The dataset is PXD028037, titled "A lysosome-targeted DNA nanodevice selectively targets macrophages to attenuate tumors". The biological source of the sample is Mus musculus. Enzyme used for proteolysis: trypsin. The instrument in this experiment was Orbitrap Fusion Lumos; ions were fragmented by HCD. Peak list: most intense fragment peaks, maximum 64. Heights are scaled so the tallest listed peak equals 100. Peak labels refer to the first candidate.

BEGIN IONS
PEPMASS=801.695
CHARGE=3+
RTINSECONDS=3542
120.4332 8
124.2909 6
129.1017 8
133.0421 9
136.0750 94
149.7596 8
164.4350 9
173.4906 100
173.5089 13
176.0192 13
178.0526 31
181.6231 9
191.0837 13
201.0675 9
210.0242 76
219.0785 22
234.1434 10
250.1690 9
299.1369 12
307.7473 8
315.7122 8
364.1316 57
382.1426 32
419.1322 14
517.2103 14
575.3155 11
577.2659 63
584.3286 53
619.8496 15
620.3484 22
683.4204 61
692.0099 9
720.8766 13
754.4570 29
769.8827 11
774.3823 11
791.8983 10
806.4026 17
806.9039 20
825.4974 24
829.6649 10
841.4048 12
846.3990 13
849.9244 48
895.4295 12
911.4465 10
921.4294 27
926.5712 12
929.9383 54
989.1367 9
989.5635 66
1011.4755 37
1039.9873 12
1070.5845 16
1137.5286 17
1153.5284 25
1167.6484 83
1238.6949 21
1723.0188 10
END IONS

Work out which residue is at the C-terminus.
Lysine, written K.

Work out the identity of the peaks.
| m/z | ion |
|---|---|
| 234.1434 | y2+ |
| 683.4204 | y6+ |
| 754.4570 | y7+ |
| 825.4974 | y8+ |
| 1070.5845 | y11+ |
| 1167.6484 | y12+ |
| 584.3286 | y12++ |
| 1238.6949 | y13+ |
| 619.8496 | y13++ |
| 720.8766 | y15++ |
| 806.4026 | y17++ |
| 849.9244 | y18++ |
| 929.9383 | y19++ |
| 1011.4755 | y20++ |
| 219.0785 | b2+ |
| 382.1426 | b3+ |
| 129.1017 | y1-H2O+ |
| 575.3155 | y12-H2O++ |
| 841.4048 | y18-NH3++ |
| 921.4294 | y19-NH3++ |
| 201.0675 | b2-H2O+ |
| 364.1316 | b3-H2O+ |
| 191.0837 | a2+ |
| 419.1322 | C[Carbamidomethyl]SGN internal |
| 133.0421 | imm C(cam) |
| 136.0750 | imm Y |
| 806.9039 | y17++ M+1 |

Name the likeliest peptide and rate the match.
MSYYC[Carbamidomethyl]SGNSDAPGSTAAPRPVSK
Match confidence: 0.99
Alternative assignments: none close

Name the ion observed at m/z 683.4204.
The peak at m/z 683.4204 belongs to y6+, i.e. the last 6 residues (PRPVSK), charge 1+.

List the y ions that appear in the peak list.
y2, y6, y7, y8, y11, y12, y13, y15, y17, y18, y19 and y20.